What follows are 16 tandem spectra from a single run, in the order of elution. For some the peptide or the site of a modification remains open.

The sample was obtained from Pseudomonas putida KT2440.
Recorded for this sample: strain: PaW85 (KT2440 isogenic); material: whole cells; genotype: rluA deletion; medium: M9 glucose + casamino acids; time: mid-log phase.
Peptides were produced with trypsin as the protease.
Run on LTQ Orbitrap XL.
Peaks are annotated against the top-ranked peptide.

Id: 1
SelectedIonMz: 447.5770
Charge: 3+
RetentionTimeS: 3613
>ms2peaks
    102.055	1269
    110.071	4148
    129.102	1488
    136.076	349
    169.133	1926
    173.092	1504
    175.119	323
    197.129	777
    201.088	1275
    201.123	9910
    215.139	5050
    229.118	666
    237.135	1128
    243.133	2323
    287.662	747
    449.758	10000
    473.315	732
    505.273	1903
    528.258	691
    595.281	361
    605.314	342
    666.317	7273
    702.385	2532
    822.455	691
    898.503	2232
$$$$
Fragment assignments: immonium E at 102.055, y1-H2O at 129.102, internal PV-CO at 169.133, internal EA-CO at 173.092, internal PV at 197.129, internal EA at 201.088, a2 at 215.139, b2 at 243.133, y8++ at 449.758, y4 at 473.315, y9-H2O++ at 505.273, y11-H2O++ at 605.314, y6 at 702.385, y8 at 898.503
Candidate: LEAEPVNDGLRK
Match probability: 90%
Modified residues: none
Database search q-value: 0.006
Taxon: Pseudomonas putida
Stretches of unproven order: L1-E2, A3-E4, P5-V6, N7-D8, G9-K12

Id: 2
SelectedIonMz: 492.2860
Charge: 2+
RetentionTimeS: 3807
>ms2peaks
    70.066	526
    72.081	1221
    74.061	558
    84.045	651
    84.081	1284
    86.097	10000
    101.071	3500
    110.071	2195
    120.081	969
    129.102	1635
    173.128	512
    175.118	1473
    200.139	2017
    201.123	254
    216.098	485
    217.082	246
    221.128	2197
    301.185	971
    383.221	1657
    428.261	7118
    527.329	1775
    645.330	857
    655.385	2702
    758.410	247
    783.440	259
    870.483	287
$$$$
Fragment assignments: immonium P at 70.066, immonium V at 72.081, immonium Q-NH3 at 84.045, immonium L/I at 86.097, immonium Q at 101.071, a2 at 173.128, y1 at 175.118, b2 at 201.123, internal SQ at 216.098, a3 at 301.185, y4 at 428.261, y5 at 527.329, y6 at 655.385, y7 at 783.440, y8 at 870.483
Candidate: LSQQVPGVR
Match probability: 99%
Modified residues: none
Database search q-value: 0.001
Taxon: Pseudomonas putida
Stretches of unproven order: P6-V8

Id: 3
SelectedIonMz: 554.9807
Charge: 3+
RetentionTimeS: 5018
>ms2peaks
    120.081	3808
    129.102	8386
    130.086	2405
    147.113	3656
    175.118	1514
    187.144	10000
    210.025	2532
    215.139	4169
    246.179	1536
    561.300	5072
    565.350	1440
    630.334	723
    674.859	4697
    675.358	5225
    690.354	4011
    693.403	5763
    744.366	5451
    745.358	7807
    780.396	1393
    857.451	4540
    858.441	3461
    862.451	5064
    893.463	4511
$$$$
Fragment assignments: y1-H2O at 129.102, y1-NH3 at 130.086, y1 at 147.113, y5 at 565.350, y7 at 693.403, b8 at 744.366, b9 at 857.451
Candidate: RAAGETSALLGAPIAHK
Match probability: 90%
Modified residues: none
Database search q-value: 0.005
Taxon: Pseudomonas putida
Stretches of unproven order: R1-A8, G11-A12, P13-H16

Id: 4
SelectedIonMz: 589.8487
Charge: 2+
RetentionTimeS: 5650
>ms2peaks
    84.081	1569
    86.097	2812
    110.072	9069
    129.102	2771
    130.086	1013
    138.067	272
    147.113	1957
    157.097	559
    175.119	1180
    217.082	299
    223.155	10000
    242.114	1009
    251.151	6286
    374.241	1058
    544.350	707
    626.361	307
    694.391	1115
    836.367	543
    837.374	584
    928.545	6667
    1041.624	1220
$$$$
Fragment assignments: immonium K-NH3 at 84.081, immonium L/I at 86.097, immonium H at 110.072, y1-H2O at 129.102, y1-NH3 at 130.086, y1 at 147.113, internal VG at 157.097, a2 at 223.155, b2 at 251.151, y4 at 374.241, y6 at 544.350, y10 at 928.545, y11 at 1041.624
Candidate: HIGEVVGIGAVK
Match probability: 90%
Modified residues: none
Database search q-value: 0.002
Taxon: Pseudomonas putida
Stretches of unproven order: G3-V6, G7-I8, G9-V11

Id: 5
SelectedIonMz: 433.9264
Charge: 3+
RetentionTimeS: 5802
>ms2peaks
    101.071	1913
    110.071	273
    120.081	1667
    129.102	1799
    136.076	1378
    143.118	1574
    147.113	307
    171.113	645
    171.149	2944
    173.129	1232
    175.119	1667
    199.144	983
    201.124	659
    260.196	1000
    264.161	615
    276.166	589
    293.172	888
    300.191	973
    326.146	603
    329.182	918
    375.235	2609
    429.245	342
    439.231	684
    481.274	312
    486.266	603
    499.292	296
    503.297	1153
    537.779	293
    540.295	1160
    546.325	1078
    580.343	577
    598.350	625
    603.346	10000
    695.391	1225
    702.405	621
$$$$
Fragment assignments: immonium Q at 101.071, y1-H2O at 129.102, internal AV-CO at 143.118, y1 at 147.113, internal AV at 171.113, a2 at 171.149, internal VT-CO at 173.129, b2 at 199.144, internal VT at 201.124, y2 at 260.196, y7-H2O++ at 293.172, b3 at 300.191, internal TVQ at 329.182, y6 at 546.325, b6-H2O at 580.343, b6 at 598.350, y7 at 603.346, y8 at 702.405
Candidate: VVTVQAVGGTGALK
Match probability: 99%
Modified residues: none
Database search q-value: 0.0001
Taxon: Pseudomonas putida
Stretches of unproven order: V4-A6, G9-A12

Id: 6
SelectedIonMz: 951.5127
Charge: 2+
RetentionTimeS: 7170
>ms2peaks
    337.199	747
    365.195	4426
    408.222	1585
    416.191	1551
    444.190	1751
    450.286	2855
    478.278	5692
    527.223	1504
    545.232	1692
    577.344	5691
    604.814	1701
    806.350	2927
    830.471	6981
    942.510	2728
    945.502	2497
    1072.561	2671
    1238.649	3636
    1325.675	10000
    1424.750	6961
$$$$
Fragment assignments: a4 at 337.199, b4 at 365.195, a5 at 450.286, b5 at 478.278, b6 at 577.344, y8 at 830.471, prec-H2O++ at 942.510, y9 at 945.502, b11 at 1072.561, y12 at 1238.649, y13 at 1325.675, y14 at 1424.750
Candidate: LGGHLVSGHVDGVGEIISR
Match probability: 90%
Modified residues: none
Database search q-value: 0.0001
Taxon: Pseudomonas putida
Stretches of unproven order: L1-H4, G8-V10, G12-R19

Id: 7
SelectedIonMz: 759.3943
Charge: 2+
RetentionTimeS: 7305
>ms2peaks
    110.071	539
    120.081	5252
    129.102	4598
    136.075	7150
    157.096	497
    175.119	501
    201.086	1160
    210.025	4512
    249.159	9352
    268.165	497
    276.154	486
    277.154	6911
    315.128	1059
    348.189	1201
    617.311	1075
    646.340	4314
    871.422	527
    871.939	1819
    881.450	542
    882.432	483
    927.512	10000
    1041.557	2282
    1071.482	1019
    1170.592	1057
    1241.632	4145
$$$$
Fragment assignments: y1-H2O at 129.102, immonium Y at 136.075, internal AE at 201.086, a2 at 249.159, y2 at 276.154, b2 at 277.154, internal AEN at 315.128, b3 at 348.189, y6 at 646.340, y9 at 927.512, y10 at 1041.557, y11 at 1170.592, y12 at 1241.632
Candidate: YLAENPAIGAEIEK
Match probability: 90%
Modified residues: none
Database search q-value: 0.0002
Taxon: Pseudomonas putida
Stretches of unproven order: Y1-L2, P6-I8, G9-I12, E13-K14

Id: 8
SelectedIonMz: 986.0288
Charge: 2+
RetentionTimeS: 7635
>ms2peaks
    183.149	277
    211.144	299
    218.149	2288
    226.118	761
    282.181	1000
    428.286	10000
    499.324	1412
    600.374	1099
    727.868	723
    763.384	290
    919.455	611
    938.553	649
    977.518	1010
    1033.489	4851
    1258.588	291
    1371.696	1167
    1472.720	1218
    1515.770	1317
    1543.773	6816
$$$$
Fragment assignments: internal PI-CO at 183.149, internal PI at 211.144, y2 at 218.149, internal PQ at 226.118, internal API at 282.181, y4 at 428.286, y5 at 499.324, y6 at 600.374, b13-H2O++ at 727.868, b14-H2O++ at 763.384, b8 at 919.455, y9 at 938.553, prec-NH3++ at 977.518, b9 at 1033.489, b11 at 1258.588, b12 at 1371.696, b13 at 1472.720, a14 at 1515.770, b14 at 1543.773
Candidate: RLQASMTMNPQLTAPIAK
Match probability: 90%
Modified residues: none
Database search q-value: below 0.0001
Taxon: Pseudomonas putida
Stretches of unproven order: R1-M8, P10-Q11, P15-I16, A17-K18

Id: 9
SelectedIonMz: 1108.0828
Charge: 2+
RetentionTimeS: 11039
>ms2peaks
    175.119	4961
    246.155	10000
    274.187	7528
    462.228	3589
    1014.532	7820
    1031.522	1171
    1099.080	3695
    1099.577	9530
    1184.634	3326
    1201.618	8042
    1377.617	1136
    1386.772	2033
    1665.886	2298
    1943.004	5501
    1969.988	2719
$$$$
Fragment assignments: y1 at 175.119, y2 at 246.155, y4 at 462.228, b10 at 1014.532, y9 at 1031.522, prec-H2O++ at 1099.080, prec-H2O++ isotope at 1099.577, b12 at 1184.634, y11 at 1201.618, b19 at 1969.988
Candidate: GAGLAYPIRDGIPVMLESEAR
Match probability: 90%
Modified residues: none
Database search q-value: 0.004
Taxon: Pseudomonas putida
Stretches of unproven order: G1-D10, G11-I12, P13-E17, S18-E19

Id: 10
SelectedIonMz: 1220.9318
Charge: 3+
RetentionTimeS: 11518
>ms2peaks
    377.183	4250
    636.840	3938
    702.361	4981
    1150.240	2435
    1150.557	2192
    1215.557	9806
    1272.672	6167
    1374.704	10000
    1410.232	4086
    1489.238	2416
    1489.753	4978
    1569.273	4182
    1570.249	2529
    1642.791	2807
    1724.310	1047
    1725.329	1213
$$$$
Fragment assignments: b3 at 377.183, y11++ at 636.840, y12++ at 702.361, y11 at 1272.672, y24++ at 1374.704, y25++ at 1410.232, y27++ at 1489.238, y28++ at 1569.273, y29++ at 1642.791, y30++ at 1724.310
Candidate: NVYFC(+57.02)SAAPAVRYPNVYGIDMPSVHELIAHNR
Match probability: 90%
Modified residues: carbamidomethylation on C5
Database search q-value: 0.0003
Taxon: Pseudomonas putida
Stretches of unproven order: N1-V2, S6-A7, P9-D20, P22-R32

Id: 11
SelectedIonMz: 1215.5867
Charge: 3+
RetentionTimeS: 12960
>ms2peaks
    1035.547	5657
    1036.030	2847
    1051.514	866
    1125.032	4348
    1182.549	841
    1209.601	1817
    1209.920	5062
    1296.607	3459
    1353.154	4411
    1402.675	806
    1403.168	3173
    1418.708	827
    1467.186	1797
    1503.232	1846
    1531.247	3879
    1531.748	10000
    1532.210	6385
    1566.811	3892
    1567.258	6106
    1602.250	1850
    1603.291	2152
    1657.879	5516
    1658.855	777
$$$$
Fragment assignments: b11-H2O at 1035.547, y19++ at 1051.514, y20++ at 1125.032, y21++ at 1182.549, prec-H2O+++ at 1209.601, prec-NH3+++ at 1209.920, y23++ at 1296.607, y24++ at 1353.154, y25++ at 1402.675, y26++ at 1467.186, y28++ at 1531.247, y28++ isotope at 1531.748, y30++ at 1602.250
Candidate: QALEAAGAEVLEVDFPLVSNC(+57.02)EGDRPGAPTVYNR
Match probability: 60%
Not ruled out: QALEAAGAEVIEVDFPLVSNC(+57.02)EGDRPGAPTVYNR 25%

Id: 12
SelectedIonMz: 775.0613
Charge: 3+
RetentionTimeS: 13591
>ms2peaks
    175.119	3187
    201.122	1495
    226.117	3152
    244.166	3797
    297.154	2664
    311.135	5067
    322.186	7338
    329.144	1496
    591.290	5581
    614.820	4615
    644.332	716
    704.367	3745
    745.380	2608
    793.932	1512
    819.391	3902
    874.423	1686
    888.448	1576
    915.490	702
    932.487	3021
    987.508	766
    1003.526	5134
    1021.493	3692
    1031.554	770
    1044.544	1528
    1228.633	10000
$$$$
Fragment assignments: y1 at 175.119, internal SL at 201.122, internal PQ at 226.117, internal PQA at 297.154, b3-H2O at 311.135, y2 at 322.186, b3 at 329.144, y5 at 591.290, y11++ at 614.820, y6 at 704.367, y7 at 819.391, y8 at 932.487, y9 at 1003.526, y11 at 1228.633
Candidate: EQAMPASLPGIPQALDLPGDFR
Match probability: 90%
Modified residues: none
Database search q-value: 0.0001
Taxon: Pseudomonas putida
Stretches of unproven order: E1-A3, M4-I11, P12-Q13, P18-D20

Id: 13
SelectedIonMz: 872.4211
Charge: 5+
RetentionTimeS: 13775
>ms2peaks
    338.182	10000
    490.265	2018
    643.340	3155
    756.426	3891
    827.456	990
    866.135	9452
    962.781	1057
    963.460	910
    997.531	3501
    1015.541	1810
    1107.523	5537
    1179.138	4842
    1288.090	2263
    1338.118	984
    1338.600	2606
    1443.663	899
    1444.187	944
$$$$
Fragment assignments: y2 at 338.182, b7 at 643.340, b8 at 756.426, b9 at 827.456, y7 at 963.460, b11-H2O at 997.531, b11 at 1015.541, y17++ at 1107.523, y22++ at 1338.118
Candidate: KADGSLALASTIGAGC(+57.02)PLTSGDTPLLTC(+57.02)DVWEHAYYIDYR
Match probability: 60%
Not ruled out: none of these 40%

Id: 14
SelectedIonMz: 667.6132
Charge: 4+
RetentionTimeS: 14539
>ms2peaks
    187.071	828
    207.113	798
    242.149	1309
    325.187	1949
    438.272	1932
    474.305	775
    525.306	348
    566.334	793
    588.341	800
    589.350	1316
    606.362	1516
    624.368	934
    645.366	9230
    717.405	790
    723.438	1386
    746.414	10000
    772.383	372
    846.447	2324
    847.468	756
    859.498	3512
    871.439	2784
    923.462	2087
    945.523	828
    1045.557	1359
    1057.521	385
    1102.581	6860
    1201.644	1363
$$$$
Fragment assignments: internal GE at 187.071, b3 at 242.149, internal PAGV at 325.187, internal PAGVL at 438.272, y4 at 474.305, b7 at 566.334, y5 at 588.341, y6 at 645.366, y7 at 746.414, y8 at 859.498, y10 at 1045.557, y11 at 1102.581, y12 at 1201.644
Candidate: AGIPAGVLSVVTGSAGEVGGELTGNSLVR
Match probability: 90%
Modified residues: none
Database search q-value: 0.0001
Taxon: Pseudomonas putida
Stretches of unproven order: A1-I3, P4-V7, L8-E17, G20-E21, S26-R29

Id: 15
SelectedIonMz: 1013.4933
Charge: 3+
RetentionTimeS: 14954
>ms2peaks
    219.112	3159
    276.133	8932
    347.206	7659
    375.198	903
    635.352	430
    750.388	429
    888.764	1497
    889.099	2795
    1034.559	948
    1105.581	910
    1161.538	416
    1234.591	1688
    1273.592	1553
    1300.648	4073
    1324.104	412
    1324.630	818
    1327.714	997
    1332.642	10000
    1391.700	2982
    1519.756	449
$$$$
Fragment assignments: b2 at 219.112, b3 at 276.133, a4 at 347.206, b4 at 375.198, y5 at 635.352, y6 at 750.388, y21++ at 1234.591, y23-CH4SO++ at 1300.648, y23++ at 1332.642, y12 at 1391.700
Candidate: FAGVPVFNGLTDEYHPTQMIADVLTM(+15.99)R
Match probability: 85%
Not ruled out: none of these 15%
Modified residues: oxidation on M26
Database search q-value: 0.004
Taxon: Pseudomonas putida
Stretches of unproven order: F1-A2, P5-V6, F7-H15, P16-A21, V23-R27

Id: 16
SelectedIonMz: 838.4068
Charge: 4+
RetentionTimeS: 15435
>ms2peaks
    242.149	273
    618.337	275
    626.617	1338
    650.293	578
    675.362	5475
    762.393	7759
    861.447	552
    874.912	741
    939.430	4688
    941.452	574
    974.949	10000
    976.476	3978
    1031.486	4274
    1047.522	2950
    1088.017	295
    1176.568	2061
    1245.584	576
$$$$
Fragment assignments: y5 at 618.337, b18+++ at 626.617, b19+++ at 650.293, y6 at 675.362, y7 at 762.393, y8 at 861.447, b17++ at 874.912, b18++ at 939.430, b19++ at 974.949, y9 at 976.476, b20++ at 1031.486, y10 at 1047.522, b21++ at 1088.017, y11 at 1176.568, b24++ at 1245.584
Candidate: MPIAIAHGEGHAEFASEEALLEADVSGC(+57.02)VALR
Match probability: 90%
Modified residues: carbamidomethylation on C28
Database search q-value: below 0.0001
Taxon: Pseudomonas putida
Stretches of unproven order: M1-E17, C28-R32